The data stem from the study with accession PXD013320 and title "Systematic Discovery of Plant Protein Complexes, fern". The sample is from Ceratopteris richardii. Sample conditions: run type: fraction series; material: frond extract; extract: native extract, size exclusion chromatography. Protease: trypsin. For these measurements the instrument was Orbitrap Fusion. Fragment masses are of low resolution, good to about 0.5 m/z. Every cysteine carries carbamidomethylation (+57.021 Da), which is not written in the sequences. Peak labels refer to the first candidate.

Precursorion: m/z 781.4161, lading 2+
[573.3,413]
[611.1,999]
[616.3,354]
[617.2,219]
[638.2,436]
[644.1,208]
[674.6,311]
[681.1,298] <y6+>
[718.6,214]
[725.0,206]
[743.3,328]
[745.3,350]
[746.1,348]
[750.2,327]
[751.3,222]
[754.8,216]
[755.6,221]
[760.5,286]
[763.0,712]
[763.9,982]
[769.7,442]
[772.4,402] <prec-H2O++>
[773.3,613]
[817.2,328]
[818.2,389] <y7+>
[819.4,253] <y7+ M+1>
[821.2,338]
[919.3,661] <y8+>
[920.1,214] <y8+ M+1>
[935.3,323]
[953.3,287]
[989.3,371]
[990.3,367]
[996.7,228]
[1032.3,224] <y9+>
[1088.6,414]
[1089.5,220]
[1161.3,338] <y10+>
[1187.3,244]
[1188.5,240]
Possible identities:
1. STVIELTHNYGVTK (90%)
Mods: none
Theoretical neutral mass: 1560.8148 Da
Backbone bonds with an ion: 5 of 13
Taxon: Ceratopteris richardii
Precursor neutral mass: 1560.818 Da
Order not shown by the fragments: S1-I4, N9-K14